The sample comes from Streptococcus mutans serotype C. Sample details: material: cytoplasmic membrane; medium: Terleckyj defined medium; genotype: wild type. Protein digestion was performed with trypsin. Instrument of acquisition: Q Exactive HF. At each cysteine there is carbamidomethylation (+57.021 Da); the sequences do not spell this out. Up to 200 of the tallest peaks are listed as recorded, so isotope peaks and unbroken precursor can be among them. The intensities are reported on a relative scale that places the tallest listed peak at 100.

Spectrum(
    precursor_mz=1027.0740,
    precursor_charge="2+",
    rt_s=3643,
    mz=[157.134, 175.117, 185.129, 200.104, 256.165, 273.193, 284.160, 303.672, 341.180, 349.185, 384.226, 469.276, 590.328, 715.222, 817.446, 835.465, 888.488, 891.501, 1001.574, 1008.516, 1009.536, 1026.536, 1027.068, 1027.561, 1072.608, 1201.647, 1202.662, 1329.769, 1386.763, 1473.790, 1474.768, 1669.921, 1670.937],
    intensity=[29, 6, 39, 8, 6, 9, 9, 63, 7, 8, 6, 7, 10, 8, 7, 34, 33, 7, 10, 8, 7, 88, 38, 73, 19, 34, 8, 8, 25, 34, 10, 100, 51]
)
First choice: AIAQPVSGKEAIAQVAAVSSR
Chance of being right: 0.99
Modifications: none
Calculated mass: 2052.1328 Da
Precursor mass error: +0.3 ppm
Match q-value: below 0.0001
Precursor neutral mass: 2052.133 Da
Assigned peaks:
- 157.134: a2
- 175.117: y1
- 185.129: b2
- 200.104: internal AQ
- 256.165: b3
- 284.160: internal PVS
- 341.180: internal PVSG
- 349.185: y3
- 384.226: b4
- 469.276: internal PVSGK
- 590.328: y6
- 817.446: y8
- 835.465: y17²⁺
- 888.488: y9
- 1001.574: y10
- 1027.068: prec²⁺
- 1027.561: prec²⁺ 13C
- 1072.608: y11
- 1201.647: y12
- 1329.769: y13
- 1386.763: y14
- 1473.790: y15
- 1669.921: y17
- 1670.937: y17 13C